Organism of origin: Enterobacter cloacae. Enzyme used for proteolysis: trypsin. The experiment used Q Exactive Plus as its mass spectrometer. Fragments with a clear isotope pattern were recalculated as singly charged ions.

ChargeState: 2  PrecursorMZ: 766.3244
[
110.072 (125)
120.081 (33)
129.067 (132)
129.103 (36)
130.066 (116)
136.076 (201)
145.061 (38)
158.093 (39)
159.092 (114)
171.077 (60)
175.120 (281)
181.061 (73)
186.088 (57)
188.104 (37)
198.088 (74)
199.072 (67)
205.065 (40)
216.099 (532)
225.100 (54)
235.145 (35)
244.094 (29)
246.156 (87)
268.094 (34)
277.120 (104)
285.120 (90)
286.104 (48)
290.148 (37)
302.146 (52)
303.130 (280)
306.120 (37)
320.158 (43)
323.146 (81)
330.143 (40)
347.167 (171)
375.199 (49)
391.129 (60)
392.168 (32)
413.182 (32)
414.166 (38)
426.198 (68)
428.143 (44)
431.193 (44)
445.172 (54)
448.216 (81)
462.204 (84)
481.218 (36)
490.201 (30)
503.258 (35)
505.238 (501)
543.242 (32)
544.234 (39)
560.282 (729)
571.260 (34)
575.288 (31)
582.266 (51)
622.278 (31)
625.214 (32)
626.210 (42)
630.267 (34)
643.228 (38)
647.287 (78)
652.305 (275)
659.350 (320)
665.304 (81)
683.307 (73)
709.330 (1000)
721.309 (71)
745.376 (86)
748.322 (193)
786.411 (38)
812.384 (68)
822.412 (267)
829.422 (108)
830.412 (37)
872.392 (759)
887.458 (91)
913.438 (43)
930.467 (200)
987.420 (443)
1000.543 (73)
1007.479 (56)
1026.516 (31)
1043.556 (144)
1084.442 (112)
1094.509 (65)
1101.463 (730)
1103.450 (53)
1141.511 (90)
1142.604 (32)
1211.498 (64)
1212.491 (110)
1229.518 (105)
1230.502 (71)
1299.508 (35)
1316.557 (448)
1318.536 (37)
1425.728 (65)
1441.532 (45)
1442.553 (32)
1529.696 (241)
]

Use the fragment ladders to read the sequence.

The precursor ion at m/z 766.3244 carries charge 2+, so its neutral mass is 1530.634 Da.

y series, C-terminal residue first, counted from water plus a proton (19.018):
y1 175.120: +156.102 = R
y2 290.148: +115.028 = D
y3 347.167: +57.019 = G
y4 448.216: +101.049 = T
y5 505.238: +57.022 = G
y6 652.305: +147.067 = F
y7 709.330: +57.025 = G
y8 872.392: +163.062 = Y
y9 987.420: +115.028 = D
y10 1101.463: +114.043 = N
y11 1229.518: +128.055 = Q
y12 1316.557: +87.039 = S
Step from the final y ion to the whole peptide (MH+): 215.08 = a gap consistent with N + T, or Q + S

b ladder, starting at 1.007 for a proton, read from the N-terminus:
b2 216.099: +215.092 = a gap consistent with N + T, or Q + S
b3 303.130: +87.031 = S
b4 431.193: +128.063 = Q
b 1084.442: +653.249 = a gap, not read here

From these steps alone: [215.092]SQNDYGFGTGDR.

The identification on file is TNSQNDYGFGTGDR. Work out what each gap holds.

The gap of 215.092 is TN, calculated 215.091.
Whole peptide: calculated 1530.634 Da, measured 1530.634.

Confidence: 99%
Annotated peaks:
mz,ion
120.081,immonium F
136.076,immonium Y
158.093,y1-NH3+
175.120,y1+
188.104,a2+
198.088,b2-H2O+
199.072,b2-NH3+
216.099,b2+
285.120,b3-H2O+
286.104,b3-NH3+
290.148,y2+
303.130,b3+
330.143,y3-NH3+
347.167,y3+
413.182,b4-H2O+
414.166,b4-NH3+
431.193,b4+
445.172,internal-SQND
448.216,y4+
505.238,y5+
643.228,b6-NH3+
652.305,y6+
709.330,y7+
872.392,y8+
987.420,y9+
1084.442,b10+
1101.463,y10+
1212.491,y11-NH3+
1229.518,y11+
1316.557,y12+